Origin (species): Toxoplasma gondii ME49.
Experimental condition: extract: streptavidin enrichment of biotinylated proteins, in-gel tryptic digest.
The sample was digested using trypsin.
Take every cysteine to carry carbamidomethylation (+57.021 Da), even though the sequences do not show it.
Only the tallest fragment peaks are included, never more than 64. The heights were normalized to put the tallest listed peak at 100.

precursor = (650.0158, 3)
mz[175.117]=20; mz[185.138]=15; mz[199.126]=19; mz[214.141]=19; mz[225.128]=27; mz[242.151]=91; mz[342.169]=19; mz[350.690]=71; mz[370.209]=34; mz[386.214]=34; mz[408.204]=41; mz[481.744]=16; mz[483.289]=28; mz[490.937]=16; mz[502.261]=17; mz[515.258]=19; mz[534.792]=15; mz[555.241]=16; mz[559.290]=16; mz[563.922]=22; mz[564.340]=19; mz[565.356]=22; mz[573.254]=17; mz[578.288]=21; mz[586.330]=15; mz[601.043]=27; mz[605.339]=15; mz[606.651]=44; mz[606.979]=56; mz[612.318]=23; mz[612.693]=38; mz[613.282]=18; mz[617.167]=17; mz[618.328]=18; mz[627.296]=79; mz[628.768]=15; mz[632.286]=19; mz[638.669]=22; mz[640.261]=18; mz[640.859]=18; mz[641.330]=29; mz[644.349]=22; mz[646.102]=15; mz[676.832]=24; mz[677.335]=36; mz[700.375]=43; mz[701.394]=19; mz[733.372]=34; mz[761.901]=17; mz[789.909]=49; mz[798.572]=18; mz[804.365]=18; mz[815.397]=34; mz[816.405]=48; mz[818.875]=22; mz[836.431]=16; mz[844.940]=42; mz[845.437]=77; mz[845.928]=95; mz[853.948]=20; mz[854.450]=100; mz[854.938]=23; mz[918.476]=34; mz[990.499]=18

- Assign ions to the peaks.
    175.12 y1 +R
  386.21 y3 +PN
  515.26 y4 +E
  700.38 y6 +GK
  350.69 y6++
  815.40 y7 +N[+0.9840]
  408.20 y7++
  481.74 y8++ +F
  676.83 y11++ +KDF
  733.37 y12++ +I
  789.91 y13++ +L
  853.95 y14++ +Q
  612.32 y15+++ +Q
  242.15 b2 +IQ
  370.21 b3 +Q
  483.29 b4 +L
  844.94 y14-H2O++
  845.44 y14-NH3++
  644.35 prec-NH3+++
  677.34 y11++ 13C

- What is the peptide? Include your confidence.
  IQQLIKDFFN[+0.9840]GKEPNR
Certainty: 99%